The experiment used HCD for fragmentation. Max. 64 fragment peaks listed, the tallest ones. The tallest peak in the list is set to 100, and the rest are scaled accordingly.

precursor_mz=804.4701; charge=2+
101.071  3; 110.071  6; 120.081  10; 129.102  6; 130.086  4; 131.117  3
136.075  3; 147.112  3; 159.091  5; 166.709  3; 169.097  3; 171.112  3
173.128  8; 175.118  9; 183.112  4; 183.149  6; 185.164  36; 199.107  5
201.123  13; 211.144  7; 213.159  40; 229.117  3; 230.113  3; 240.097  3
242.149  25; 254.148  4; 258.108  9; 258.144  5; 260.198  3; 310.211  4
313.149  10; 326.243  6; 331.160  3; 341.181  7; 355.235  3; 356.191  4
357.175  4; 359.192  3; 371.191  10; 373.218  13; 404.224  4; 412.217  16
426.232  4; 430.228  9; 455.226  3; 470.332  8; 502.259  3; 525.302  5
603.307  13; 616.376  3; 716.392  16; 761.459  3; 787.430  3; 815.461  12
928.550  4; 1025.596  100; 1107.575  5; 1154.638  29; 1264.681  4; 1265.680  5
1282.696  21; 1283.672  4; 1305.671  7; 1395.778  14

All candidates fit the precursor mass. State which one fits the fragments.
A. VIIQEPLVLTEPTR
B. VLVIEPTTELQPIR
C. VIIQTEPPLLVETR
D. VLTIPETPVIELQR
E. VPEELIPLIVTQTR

Candidate A.

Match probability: 0.99
Fragment ions:
175.118 y1
373.218 y3
502.259 y4
603.307 y5
716.392 y6
815.461 y7
928.550 y8
1025.596 y9
1154.638 y10
1282.696 y11
1395.778 y12
213.159 b2
326.243 b3
356.191 y3-NH3
1264.681 y11-H2O
1265.680 y11-NH3
185.164 a2
171.112 internal PT-CO
183.149 internal PL-CO
199.107 internal PT
211.144 internal PL
230.113 internal QE-CO
240.097 internal QE-H2O
242.149 internal IQ
258.108 internal QE
310.211 internal PLV
355.235 internal IIQ
371.191 internal IQE
101.071 immonium Q